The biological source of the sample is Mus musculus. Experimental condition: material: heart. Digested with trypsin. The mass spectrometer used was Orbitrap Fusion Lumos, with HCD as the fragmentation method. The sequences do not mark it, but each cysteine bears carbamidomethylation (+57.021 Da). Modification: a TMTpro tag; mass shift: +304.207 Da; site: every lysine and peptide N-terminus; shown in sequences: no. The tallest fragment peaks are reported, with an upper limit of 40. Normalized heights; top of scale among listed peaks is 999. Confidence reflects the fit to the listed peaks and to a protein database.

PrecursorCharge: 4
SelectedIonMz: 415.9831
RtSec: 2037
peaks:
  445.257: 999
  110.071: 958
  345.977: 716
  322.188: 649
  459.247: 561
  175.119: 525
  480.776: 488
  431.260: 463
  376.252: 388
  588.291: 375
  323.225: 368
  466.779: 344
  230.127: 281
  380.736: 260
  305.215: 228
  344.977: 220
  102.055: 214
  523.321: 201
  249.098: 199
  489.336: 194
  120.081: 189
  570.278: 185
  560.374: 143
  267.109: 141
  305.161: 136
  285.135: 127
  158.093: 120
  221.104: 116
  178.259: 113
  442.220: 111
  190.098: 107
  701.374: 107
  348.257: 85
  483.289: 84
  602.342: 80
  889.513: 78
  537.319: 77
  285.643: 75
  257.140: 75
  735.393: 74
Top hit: AIRDEAIEHFR (confidence 99%)
PTMs: only the fixed ones
Formula: C67[13C]7H118N20[15N]2O21
Monoisotopic mass: 1659.9017 Da
Mass error: +0.9 ppm
Matched intensity: 76%
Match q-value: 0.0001
Protein: Complex I intermediate-associated protein 30, mitochondrial (Ndufaf1, Q9CWX2)
Organism: Mus musculus
Neutral mass: 1659.903 Da
Fragment assignments: 102.055 -> imm(E), 110.071 -> imm(H), 120.081 -> imm(F), 158.093 -> y1-NH3, 175.119 -> y1, 230.127 -> y3^2+, 249.098 -> EH-H2O internal, 257.140 -> HF-CO internal, 267.109 -> EH internal, 285.135 -> HF internal, 285.643 -> y4-H2O^2+, 305.161 -> y2-NH3, 305.215 -> tag ion, 322.188 -> y2, 323.225 -> b3^2+, 348.257 -> a1, 376.252 -> b1, 380.736 -> b4^2+, 442.220 -> y3-NH3, 445.257 -> b5^2+, 459.247 -> y3, 480.776 -> b6^2+, 489.336 -> b2, 537.319 -> b7^2+, 570.278 -> y4-H2O, 588.291 -> y4, 701.374 -> y5, 735.393 -> b10-NH3^2+, 889.513 -> b5